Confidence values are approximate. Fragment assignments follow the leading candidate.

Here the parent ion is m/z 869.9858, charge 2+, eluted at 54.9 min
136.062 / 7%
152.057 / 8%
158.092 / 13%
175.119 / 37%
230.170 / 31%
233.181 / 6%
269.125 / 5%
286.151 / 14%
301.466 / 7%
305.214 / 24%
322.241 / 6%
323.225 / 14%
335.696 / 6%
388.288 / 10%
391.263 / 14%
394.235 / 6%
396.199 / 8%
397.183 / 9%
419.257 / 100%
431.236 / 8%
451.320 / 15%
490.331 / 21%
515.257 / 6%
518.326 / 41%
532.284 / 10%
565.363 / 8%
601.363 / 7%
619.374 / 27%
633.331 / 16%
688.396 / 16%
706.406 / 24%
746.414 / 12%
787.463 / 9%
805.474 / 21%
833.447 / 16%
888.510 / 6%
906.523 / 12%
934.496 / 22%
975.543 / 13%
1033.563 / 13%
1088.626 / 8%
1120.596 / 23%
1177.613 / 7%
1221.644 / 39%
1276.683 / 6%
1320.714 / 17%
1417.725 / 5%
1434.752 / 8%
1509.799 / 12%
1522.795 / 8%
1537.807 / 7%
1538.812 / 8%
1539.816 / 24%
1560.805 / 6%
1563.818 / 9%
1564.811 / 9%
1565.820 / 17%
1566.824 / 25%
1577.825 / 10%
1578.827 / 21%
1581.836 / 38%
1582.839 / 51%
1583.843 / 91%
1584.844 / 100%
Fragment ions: 175.119 [y1], 431.236 [y3], 532.284 [y4], 633.331 [y5], 746.414 [y6], 833.447 [y7], 934.496 [y8], 1033.563 [y9], 1120.596 [y10], 1221.644 [y11], 1320.714 [y12], 419.257 [b1], 518.326 [b2], 619.374 [b3], 706.406 [b4], 805.474 [b5], 906.523 [b6], 158.092 [y1-17], 286.151 [y2-17], 515.257 [y4-17], 601.363 [b3-18], 688.396 [b4-18], 787.463 [b5-18], 888.510 [b6-18], 975.543 [b7-18], 1088.626 [b8-18], 391.263 [a1], 490.331 [a2], 305.214 [intact tag]
Candidates:
* [+304.2071]-NVTSVTSLTTQQR - 0.99
Mods: a TMTpro tag on the N-terminus | Elemental formula: C66[13C]7H128N20[15N]2O26 | Calculated mass: 1737.9546 Da | Precursor error: +1.4 ppm | Matched intensity: 49% | Bond coverage: 11 of 12 | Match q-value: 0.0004 | Organism: Mus musculus | Precursor neutral mass: 1737.957 Da | Stretches of unproven order: none

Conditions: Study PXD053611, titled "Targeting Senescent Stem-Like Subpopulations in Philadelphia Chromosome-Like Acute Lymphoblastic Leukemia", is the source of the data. Sample: Mus musculus. The sample: run type: fraction series; material: leukemia cells from xenograft; health: CRLF2-rearranged Ph-like B-cell acute lymphoblastic leukemia; treatment: ruxolitinib in vivo; extract: TiO2 phosphopeptide enrichment; mixed channels: ruxolitinib 0, 3, 7, 28, 56 days in two xenograft models; fraction: 19. Digestion protease: trypsin. The spectra come from Q Exactive HF, and fragmentation was by HCD.